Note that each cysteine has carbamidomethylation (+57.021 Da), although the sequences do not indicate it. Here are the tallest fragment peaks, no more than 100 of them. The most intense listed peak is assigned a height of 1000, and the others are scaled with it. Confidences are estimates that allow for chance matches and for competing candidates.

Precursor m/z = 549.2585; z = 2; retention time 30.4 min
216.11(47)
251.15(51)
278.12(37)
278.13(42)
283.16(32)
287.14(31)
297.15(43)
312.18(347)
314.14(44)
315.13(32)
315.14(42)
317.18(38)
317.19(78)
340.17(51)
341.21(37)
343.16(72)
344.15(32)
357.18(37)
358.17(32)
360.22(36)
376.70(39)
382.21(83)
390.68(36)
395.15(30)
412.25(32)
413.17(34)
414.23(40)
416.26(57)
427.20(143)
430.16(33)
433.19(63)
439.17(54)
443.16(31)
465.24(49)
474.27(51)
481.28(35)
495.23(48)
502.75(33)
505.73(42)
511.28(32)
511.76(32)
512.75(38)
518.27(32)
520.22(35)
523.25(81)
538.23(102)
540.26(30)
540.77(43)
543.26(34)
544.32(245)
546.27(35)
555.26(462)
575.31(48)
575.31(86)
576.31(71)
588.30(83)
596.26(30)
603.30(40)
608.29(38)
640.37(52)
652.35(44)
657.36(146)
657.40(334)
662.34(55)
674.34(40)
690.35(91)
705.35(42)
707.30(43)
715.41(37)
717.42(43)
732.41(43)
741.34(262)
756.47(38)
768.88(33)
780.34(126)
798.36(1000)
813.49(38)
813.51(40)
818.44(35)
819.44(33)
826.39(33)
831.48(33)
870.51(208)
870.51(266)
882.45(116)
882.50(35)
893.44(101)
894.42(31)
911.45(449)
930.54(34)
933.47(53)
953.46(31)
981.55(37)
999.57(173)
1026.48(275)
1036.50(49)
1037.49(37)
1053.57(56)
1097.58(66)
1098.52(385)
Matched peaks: 278.13 is y4++, 312.18 is y2, 357.18 is b4, 390.68 is y6-H2O++, 427.20 is y3, 538.23 is y4-NH3, 543.26 is b5, 555.26 is y4, 741.34 is y5, 798.36 is y6, 893.44 is y7-H2O, 894.42 is y7-NH3, 911.45 is y7, 1026.48 is y8
ID: ADLGWQDHR
Certainty: very high
Modifications: none
Elemental formula: C47H68N16O15
Calculated mass: 1096.5050 Da
Share of listed intensity explained: 38%
Backbone bonds with an ion: 7 of 8
Source protein: TonB-dependent receptor (CCNA_03023, A0A0H3CAJ6)
Position in protein: 252-260
Organism: Caulobacter vibrioides
Observed mass: 1096.502 Da

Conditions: The sample analysed here came from Caulobacter vibrioides NA1000. Sample details: strain: NA1000; material: whole cells. Protease used: trypsin. Spectrometer: timsTOF Pro.